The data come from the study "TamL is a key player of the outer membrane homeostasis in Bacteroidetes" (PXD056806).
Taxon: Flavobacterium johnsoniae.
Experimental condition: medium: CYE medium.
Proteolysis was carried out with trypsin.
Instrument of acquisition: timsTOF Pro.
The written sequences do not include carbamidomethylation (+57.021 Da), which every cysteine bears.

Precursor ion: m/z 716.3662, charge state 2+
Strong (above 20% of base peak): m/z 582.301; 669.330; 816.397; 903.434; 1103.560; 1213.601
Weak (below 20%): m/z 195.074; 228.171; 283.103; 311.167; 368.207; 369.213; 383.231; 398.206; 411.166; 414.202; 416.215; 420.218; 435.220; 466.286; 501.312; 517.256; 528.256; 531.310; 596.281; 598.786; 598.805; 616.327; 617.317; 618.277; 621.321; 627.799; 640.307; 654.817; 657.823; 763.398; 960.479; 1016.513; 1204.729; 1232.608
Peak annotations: 582.30 = y4; 669.33 = y5 +S; 816.40 = y6 +F; 903.43 = y7 +S; 1016.51 = y8 +L; 1103.56 = y9 +S; 416.22 = b4; 616.33 = b6 +LS; 763.40 = b7 +F; 1213.60 = y10-H2O; 657.82 = y11-H2O 2+; 311.17 = b3-H2O; 398.21 = b4-H2O; 435.22 = int(SLSF)
Peptide matches:
1. VTQSLSFSPFYR: 99%
Chemical formula: C67H98N16O19; Precursor mass error: -1.1 ppm